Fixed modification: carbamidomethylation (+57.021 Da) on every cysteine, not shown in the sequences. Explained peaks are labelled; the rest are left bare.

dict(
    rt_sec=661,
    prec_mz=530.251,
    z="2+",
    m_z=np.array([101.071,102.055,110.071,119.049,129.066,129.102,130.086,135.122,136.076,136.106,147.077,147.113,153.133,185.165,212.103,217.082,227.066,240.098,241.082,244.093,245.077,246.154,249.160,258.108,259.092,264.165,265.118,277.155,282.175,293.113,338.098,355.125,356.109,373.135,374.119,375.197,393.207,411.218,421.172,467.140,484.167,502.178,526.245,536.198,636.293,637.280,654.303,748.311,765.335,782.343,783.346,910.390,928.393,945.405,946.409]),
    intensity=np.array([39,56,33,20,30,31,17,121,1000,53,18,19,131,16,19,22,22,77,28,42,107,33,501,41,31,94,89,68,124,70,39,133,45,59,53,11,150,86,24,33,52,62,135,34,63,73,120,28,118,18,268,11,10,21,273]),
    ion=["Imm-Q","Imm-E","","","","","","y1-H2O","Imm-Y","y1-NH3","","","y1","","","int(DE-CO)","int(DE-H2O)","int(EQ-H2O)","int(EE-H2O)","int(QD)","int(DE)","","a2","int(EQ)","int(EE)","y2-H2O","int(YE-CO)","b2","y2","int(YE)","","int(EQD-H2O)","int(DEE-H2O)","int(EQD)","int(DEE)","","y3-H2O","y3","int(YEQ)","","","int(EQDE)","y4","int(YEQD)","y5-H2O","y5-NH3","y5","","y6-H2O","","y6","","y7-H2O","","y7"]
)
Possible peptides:
1. IYEQDEEK[Label:13C(6)] (0.99)
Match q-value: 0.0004
Source protein: Glyoxalase domain-containing protein 4 (Glod4, Q9CPV4)
Organism: Mus musculus
Neutral mass: 1058.487 Da

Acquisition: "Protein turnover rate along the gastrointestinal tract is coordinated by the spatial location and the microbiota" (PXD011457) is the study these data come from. The sample analysed here came from Mus musculus. Sample details: treatment: germ-free. The protease used was trypsin. Note that fragmentation was by HCD.